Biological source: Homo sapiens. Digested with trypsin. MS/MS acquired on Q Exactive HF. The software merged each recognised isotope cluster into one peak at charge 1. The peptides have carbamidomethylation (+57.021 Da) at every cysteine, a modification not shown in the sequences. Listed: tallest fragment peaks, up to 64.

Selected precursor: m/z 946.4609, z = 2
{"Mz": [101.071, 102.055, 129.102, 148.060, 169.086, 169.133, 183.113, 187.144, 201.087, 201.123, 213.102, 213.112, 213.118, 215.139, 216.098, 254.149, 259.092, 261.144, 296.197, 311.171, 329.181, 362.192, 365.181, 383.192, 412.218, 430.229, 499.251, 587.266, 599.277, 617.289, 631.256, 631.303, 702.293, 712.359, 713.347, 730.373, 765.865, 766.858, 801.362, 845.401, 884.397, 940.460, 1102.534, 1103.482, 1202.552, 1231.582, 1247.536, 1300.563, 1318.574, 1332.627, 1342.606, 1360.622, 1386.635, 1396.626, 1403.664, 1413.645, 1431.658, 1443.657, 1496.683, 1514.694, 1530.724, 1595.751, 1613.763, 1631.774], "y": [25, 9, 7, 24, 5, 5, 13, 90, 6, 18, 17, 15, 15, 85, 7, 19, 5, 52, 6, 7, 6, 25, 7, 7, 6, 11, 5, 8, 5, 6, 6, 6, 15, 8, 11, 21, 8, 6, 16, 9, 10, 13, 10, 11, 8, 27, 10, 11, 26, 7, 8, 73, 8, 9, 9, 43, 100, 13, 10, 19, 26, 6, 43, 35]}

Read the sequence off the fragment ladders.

Since the precursor at m/z 946.4609 has charge 2+, its neutral mass is 1890.907 Da.

Starting from water plus a proton (19.018), the y series reads from the C-terminus:
y1 148.060: +129.042 = E
y2 261.144: +113.084 = L/I
y3 362.192: +101.048 = T
Delta mass, final y ion to intact peptide (MH+): 1529.72 = residues not identified by this step

b series | from N-terminus | start H+ (1.007):
b2 201.123: +200.116 = a gap consistent with L/I + S, or T + V
b3 329.181: +128.058 = Q
b4 430.229: +101.048 = T
b6 631.303: +201.074 = a gap consistent with N + S
b7 730.373: +99.070 = V
b8 845.401: +115.028 = D
b10 1102.534: +257.133 = a gap consistent with A + W, or E + K, or R + T
b11 1231.582: +129.048 = E
b12 1360.622: +129.040 = E
b13 1431.658: +71.036 = A
b14 1530.724: +99.066 = V
b15 1631.774: +101.050 = T
What is left from the last b ion to MH+ less water: 242.13 = a gap consistent with E + L/I, or K + N

These steps get as far as [200.116]QT[201.074]VD[257.133]EEAVTLE, leaving the gaps open. Any L could be I.

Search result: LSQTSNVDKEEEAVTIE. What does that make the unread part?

200.116 Da is LS, whose residues add up to 200.116.
201.074 Da is SN, whose residues add up to 201.075.
257.133 Da is KE, whose residues add up to 257.138.
Whole peptide: calculated 1890.906 Da, measured 1890.907.

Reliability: 99%
Peak annotations:
Imm-Q: 101.07
Imm-E: 102.06
y1: 148.06
b2-H2O: 183.11
internal TI-CO: 187.14
internal EA: 201.09
b2: 201.12
internal TI: 215.14
internal SQ: 216.10
internal EE: 259.09
y2: 261.14
b3-H2O: 311.17
b3: 329.18
y3: 362.19
b4-H2O: 412.22
b4: 430.23
b5-H2O: 499.25
b6: 631.30
b7-H2O: 712.36
b7-NH3: 713.35
b7: 730.37
b14++: 765.87
b8: 845.40
b10: 1102.53
b11: 1231.58
a12: 1332.63
b12-H2O: 1342.61
b12: 1360.62
a13: 1403.66
b13-H2O: 1413.65
b13: 1431.66
b14: 1530.72
b15-H2O: 1613.76
b15: 1631.77